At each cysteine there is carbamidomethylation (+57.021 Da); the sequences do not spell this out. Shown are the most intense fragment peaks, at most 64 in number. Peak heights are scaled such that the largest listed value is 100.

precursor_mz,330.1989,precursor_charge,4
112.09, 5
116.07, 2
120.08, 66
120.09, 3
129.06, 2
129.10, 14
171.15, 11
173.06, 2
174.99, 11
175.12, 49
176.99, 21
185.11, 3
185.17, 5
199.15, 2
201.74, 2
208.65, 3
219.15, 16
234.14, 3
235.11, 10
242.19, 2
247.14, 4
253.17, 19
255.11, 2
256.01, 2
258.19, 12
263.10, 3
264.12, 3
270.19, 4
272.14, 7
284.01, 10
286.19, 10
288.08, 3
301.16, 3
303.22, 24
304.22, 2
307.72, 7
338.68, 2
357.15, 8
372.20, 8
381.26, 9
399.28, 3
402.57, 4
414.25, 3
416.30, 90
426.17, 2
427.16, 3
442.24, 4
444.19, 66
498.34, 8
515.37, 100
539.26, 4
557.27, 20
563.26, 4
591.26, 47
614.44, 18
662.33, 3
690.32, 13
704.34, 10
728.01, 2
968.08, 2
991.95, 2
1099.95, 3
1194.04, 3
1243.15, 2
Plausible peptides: {"IRDGDFVVLKR": "99%"}
Modifications: none
Theoretical neutral mass: 1316.7565 Da
Bonds covered: 8 of 10
Protein: tRNA (adenine(58)-N(1))-methyltransferase non-catalytic subunit TRM6 (TRMT6, Q9UJA5)
Residues: 20-30
Organism: Homo sapiens
Observed mass: 1316.766 Da
Order not shown by the fragments: I1-R2, D3-G4
Ion assignments: 112.09: imm R-NH3 | 120.08: imm F | 171.15: internal VV-CO | 173.06: internal DG | 175.12: y(1) | 199.15: internal VV | 208.65: y(3)(2+) | 219.15: internal FV-CO | 235.11: internal DF-CO | 242.19: internal LK | 247.14: internal FV | 253.17: b(2)-NH3 | 258.19: y(4)(2+) | 263.10: internal DF | 270.19: b(2) | 272.14: internal RD | 286.19: y(2)-NH3 | 288.08: internal DGD | 303.22: y(2) | 307.72: y(5)(2+) | 381.26: y(6)(2+) | 399.28: y(3)-NH3 | 414.25: a(4) | 416.30: y(3) | 442.24: b(4) | 444.19: internal RDGD | 498.34: y(4)-NH3 | 515.37: y(4) | 539.26: b(5)-H2O | 557.27: b(5) | 614.44: y(5) | 704.34: b(6)

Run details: The sample comes from Homo sapiens. The protease used was trypsin. Note that fragmentation was by HCD.